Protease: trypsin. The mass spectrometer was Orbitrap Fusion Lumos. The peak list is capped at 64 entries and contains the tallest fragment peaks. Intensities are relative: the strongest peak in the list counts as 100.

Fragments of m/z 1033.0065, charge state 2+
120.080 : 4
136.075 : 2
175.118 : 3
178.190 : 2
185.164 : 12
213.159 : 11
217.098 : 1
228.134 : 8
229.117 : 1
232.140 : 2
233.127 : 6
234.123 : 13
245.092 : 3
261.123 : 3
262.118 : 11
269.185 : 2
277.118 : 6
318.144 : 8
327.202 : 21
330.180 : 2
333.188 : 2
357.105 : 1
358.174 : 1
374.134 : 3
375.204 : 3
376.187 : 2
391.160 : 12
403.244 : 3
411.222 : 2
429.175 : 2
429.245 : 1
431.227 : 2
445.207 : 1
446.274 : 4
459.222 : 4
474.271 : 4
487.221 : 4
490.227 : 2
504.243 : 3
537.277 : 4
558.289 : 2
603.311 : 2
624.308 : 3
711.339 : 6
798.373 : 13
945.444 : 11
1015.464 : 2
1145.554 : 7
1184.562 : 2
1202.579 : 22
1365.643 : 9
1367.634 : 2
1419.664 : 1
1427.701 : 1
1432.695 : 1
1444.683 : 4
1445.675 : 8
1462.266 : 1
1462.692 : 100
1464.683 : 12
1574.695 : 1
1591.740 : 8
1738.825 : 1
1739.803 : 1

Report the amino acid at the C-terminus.
R (arginine).

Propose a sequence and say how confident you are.
VLNFEPYGLSFSSSGFTGR
P(correct): 99%

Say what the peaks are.
175.118,y1+
232.140,y2+
333.188,y3+
537.277,y5+
624.308,y6+
711.339,y7+
798.373,y8+
945.444,y9+
1145.554,y11+
1202.579,y12+
1365.643,y13+
1462.692,y14+
1591.740,y15+
213.159,b2+
327.202,b3+
474.271,b4+
603.311,b5+
1184.562,y12-H2O+
1444.683,y14-H2O+
1445.675,y14-NH3+
185.164,a2+
446.274,a4+
228.134,LN internal
233.127,PY-CO internal
234.123,NF-CO internal
261.123,PY internal
262.118,NF internal
277.118,FE internal
318.144,PYG internal
375.204,LNF internal
391.160,NFE internal
431.227,PYGL internal
504.243,LNFE internal
120.080,immonium F
136.075,immonium Y

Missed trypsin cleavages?
No.

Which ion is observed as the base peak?
m/z 1462.692, ion y14+, the last 14 residues (PYGLSFSSSGFTGR), charge 1+.

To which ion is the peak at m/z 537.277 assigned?
The annotation at m/z 537.277 is y5+, which stands for the last 5 residues (GFTGR), charge 1+.

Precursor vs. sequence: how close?
The calculated m/z equals 1033.0049; accordingly, the error equals +1.5 ppm.